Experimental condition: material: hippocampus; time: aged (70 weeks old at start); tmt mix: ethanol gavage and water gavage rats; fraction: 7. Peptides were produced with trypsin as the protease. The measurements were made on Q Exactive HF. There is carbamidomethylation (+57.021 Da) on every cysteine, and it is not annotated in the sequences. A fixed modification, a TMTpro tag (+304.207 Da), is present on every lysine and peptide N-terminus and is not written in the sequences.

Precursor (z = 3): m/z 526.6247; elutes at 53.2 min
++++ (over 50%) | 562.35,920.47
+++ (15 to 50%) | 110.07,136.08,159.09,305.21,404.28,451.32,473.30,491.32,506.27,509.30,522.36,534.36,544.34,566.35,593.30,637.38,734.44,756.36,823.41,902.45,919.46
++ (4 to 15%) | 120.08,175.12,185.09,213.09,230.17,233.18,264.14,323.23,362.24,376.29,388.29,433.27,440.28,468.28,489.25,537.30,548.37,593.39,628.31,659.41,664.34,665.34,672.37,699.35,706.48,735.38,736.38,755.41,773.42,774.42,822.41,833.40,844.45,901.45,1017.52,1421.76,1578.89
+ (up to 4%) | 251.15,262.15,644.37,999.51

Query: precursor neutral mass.
M = (m/z − 1.00728) × 3 = 1576.852 Da.

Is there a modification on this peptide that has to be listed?
None to report.

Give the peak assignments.
y1+: 175.12
y2+: 262.15
y4+: 506.27
y5+: 593.30
y6+: 664.34
y7+: 735.38
y8+: 822.41
y9+: 919.46
b1+: 404.28
b2+: 491.32
b3+: 562.35
b4+: 659.41
y4-NH3+: 489.25
y9-H2O+: 901.45
b2-H2O+: 473.30
b3-H2O+: 544.34
a1+: 376.29
a3+: 534.36
imm(F): 120.08
cleaved tag: 305.21

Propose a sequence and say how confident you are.
VSAPPSAASPFSR, almost certain

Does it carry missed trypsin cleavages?
No missed sites.

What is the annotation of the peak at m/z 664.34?
At m/z 664.34 the ion is y6+, which denotes the last 6 residues (ASPFSR), charge 1+.

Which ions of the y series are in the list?
y1, y2, y4, y5, y6, y7, y8 and y9.